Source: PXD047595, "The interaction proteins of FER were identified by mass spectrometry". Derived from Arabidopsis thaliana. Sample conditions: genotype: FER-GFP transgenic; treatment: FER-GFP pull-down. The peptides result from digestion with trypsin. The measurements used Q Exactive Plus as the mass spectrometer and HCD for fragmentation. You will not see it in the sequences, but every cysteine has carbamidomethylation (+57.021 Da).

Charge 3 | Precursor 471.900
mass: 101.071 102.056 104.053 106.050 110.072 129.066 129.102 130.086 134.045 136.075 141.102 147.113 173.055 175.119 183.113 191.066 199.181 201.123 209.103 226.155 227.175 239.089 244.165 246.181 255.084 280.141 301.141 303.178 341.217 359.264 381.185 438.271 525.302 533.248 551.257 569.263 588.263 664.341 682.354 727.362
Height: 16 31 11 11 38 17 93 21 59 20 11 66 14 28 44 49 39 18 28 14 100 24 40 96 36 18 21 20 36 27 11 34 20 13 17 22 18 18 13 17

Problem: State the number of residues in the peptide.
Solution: The peptide has 13 residues.

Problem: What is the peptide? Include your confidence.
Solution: KQEDSVSDSPPPK
Probability: 99%
Next best: none close

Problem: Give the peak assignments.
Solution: y1 at 147.113, y2 at 244.165, y3 at 341.217, y4 at 438.271, y5 at 525.302, y7 at 727.362, b5 at 588.263, y1-H2O at 129.102, y1-NH3 at 130.086, y2-H2O at 226.155, imm. Q at 101.071, imm. E at 102.056

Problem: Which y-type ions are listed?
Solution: y1, y2, y3, y4, y5 and y7.

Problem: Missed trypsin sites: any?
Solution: Yes; the enzyme missed 1, after K1.

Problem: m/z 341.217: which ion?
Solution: m/z 341.217 is assigned as y3, that is, the last 3 residues (PPK), charge 1+.

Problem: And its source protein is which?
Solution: Protein RETICULATA-RELATED 1, chloroplastic (AN1_LOCUS23219, A0A654G4D5), residues 493 to 505; number of other genes with the same peptide: 3.